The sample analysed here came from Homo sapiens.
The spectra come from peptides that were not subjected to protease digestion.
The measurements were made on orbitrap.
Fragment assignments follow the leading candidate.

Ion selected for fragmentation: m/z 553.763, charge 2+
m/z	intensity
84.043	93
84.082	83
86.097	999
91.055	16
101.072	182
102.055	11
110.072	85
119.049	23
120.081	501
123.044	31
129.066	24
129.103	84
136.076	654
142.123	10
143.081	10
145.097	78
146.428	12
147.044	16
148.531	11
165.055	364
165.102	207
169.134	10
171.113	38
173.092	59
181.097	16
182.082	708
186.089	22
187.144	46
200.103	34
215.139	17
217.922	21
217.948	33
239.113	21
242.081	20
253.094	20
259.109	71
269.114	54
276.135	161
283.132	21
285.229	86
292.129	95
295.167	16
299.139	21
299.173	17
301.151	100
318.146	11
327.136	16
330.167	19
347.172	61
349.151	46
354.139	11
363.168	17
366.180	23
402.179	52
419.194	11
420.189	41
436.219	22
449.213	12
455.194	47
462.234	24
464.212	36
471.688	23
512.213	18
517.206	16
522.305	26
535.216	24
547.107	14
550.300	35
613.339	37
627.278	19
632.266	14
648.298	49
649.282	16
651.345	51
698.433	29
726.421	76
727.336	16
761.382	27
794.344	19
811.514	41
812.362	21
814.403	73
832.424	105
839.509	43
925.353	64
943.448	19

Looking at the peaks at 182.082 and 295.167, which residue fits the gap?
Measured gap 113.085 versus residue mass 113.084: a match to leucine or isoleucine (L/I).

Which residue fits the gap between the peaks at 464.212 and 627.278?
A gap of 163.066 fits tyrosine (Y), residue mass 163.063.

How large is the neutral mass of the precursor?
The m/z less the proton mass (1.00728), all multiplied by 2, is 1105.511 Da.

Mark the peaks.
y1 182.082, y2 295.167, b2 173.092, b3 301.151, b4 464.212, b5 627.278, b7 812.362, y4-H2O 462.234, b7-H2O 794.344, a2 145.097, a4 436.219, internal-GL 171.113, internal-QG 186.089, internal-AQ 200.103, internal-QY 292.129, internal-YY-CO 299.139, internal-QGL 299.173, internal-YY 327.136, internal-YQG 349.151, internal-AQY 363.168, internal-QYY 455.194, internal-YYQG 512.213, Imm-L/I 86.097, Imm-Q 101.072, Imm-Y 136.076

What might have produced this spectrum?
TAQYYQGLY (99%)

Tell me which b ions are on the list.
b2, b3, b4, b5 and b7.

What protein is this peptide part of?
Eukaryotic translation initiation factor 4 gamma 1 (EIF4G1, Q04637), residues 1312 to 1320.